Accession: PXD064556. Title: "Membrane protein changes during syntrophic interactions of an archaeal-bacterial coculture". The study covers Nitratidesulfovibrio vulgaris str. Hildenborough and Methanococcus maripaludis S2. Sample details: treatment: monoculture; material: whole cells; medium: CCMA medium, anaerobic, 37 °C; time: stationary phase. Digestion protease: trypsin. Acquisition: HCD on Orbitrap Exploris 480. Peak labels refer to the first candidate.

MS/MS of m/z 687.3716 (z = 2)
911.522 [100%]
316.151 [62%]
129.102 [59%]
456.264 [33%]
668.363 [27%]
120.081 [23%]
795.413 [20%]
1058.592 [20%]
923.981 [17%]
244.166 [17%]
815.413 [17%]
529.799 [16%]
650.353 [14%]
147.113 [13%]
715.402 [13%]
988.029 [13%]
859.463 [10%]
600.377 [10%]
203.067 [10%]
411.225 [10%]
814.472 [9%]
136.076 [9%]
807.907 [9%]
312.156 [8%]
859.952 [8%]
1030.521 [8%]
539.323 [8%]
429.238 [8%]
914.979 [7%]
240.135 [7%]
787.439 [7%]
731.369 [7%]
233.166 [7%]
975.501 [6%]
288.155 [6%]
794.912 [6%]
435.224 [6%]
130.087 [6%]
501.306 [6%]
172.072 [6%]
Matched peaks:
ion	m/z
y1 +K	147.113
y2 +P	244.166
y4 +KE	501.306
y5 +V	600.377
y6 +D	715.402
y7 +V	814.472
y8 +P	911.522
y8²⁺	456.264
y9 +F	1058.592
y9²⁺	529.799
b2 +SD	203.067
b3 +I	316.151
y1-H2O	129.102
y1-NH3	130.087
a3	288.155
internal PVD	312.156
internal PVDV	411.225
internal PVDVK	539.323
internal PVDVKE	668.363
imm. F	120.081
Potential peptides:
- SDIFPVDVKEPK	0.99
Mods: none | Elemental formula: C63H100N14O20 | Monoisotopic mass: 1372.7238 Da | Share of listed intensity explained: 70% | Bonds covered: 9 of 11 | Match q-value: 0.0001